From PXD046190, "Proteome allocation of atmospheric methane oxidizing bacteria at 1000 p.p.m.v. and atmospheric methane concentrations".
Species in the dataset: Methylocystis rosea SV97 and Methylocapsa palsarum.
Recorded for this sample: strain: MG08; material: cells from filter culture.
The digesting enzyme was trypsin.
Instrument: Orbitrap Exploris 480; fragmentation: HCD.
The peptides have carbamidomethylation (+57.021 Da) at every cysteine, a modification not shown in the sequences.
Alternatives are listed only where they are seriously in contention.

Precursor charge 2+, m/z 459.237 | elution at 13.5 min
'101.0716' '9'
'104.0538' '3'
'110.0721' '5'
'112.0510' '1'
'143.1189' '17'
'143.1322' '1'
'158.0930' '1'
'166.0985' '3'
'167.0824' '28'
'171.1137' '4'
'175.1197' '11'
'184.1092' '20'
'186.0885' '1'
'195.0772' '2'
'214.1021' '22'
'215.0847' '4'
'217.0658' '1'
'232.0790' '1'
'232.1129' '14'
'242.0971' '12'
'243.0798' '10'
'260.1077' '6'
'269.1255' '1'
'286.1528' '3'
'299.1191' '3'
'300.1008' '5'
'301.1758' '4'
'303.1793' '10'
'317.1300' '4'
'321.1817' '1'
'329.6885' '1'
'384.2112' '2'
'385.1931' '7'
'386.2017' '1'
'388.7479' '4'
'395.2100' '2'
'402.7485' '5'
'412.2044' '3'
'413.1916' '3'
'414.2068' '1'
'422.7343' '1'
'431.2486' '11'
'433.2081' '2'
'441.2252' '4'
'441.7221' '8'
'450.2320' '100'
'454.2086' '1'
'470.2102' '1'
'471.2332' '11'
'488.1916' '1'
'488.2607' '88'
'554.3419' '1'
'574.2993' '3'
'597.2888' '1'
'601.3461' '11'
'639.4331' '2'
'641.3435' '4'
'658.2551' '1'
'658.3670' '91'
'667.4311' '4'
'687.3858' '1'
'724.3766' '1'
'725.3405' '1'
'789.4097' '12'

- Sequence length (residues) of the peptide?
  Peptide length = 8 residues.

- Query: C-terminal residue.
  Arginine, R.

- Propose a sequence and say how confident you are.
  {"QMGLGQQR": "firm, 99%"}

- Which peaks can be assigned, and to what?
  parent-H2O++ (450.2320), y6 (658.3670), y4 (488.2607), internal-GL-CO (143.1189), a2 (232.1129), b2-H2O (242.0971), y7 (789.4097), y1 (175.1197), y5 (601.3461), y4-NH3 (471.2332), b2-NH3 (243.0798), y2 (303.1793), a1 (101.0716), b2 (260.1077), b3-NH3 (300.1008), internal-GL (171.1137), y5++ (301.1758), y6-NH3 (641.3435), b3 (317.1300), b4-NH3 (413.1916), b4-H2O (412.2044), b3-H2O (299.1191), y2-NH3 (286.1528), immonium M (104.0538), y7++ (395.2100), internal-GQ (186.0885), y1-NH3 (158.0930), b7-H2O (725.3405), b6-H2O (597.2888), y6++ (329.6885), b5-NH3 (470.2102)

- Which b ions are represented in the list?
  b2 and b3.

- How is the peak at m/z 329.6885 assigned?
  Ion: y6++. m/z: 329.6885. Corresponds to the last 6 residues (GLGQQR), charge 2+.